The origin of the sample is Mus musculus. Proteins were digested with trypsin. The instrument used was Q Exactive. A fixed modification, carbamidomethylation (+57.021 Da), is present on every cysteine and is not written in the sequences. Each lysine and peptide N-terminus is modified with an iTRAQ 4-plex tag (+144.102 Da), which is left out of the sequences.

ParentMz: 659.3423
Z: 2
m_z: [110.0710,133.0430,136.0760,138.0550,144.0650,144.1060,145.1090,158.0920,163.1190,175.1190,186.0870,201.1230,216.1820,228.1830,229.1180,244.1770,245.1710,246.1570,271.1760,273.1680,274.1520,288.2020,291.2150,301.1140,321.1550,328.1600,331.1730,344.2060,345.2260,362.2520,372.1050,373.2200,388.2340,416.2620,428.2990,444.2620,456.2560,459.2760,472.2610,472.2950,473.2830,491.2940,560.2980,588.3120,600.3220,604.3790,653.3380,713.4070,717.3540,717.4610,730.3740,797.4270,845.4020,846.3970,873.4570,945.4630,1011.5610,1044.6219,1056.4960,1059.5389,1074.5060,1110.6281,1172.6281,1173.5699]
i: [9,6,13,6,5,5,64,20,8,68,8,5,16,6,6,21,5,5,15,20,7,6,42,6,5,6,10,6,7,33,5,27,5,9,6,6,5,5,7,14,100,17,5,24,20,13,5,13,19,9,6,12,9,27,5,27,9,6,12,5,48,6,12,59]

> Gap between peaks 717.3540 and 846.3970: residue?
Subtraction gives 129.0430, which matches the residue mass of glutamate (E) (129.0426).

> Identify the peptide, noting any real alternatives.
VEVEEDGQLR
Conf.: 99%

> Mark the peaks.
cleaved tag = 145.11 | y(1)-NH3 = 158.09 | y(1) = 175.12 | internal-GQ = 186.09 | internal-EV-CO = 201.12 | a(1) = 216.18 | internal-EV = 229.12 | b(1) = 244.18 | y(2)-NH3 = 271.18 | y(2) = 288.20 | internal-DGQ = 301.11 | a(2) = 345.23 | b(2) = 373.22 | y(3) = 416.26 | y(4)-NH3 = 456.26 | y(4) = 473.28 | y(5) = 588.31 | y(6) = 717.35 | b(5) = 730.37 | b(6) = 845.40 | y(7) = 846.40 | y(8) = 945.46 | y(9)-H2O = 1056.50 | y(9) = 1074.51

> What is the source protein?
DnaJ homolog subfamily B member 8 (Dnajb8, Q9QYI7), residues 203 to 212.

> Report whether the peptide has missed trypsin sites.
Zero.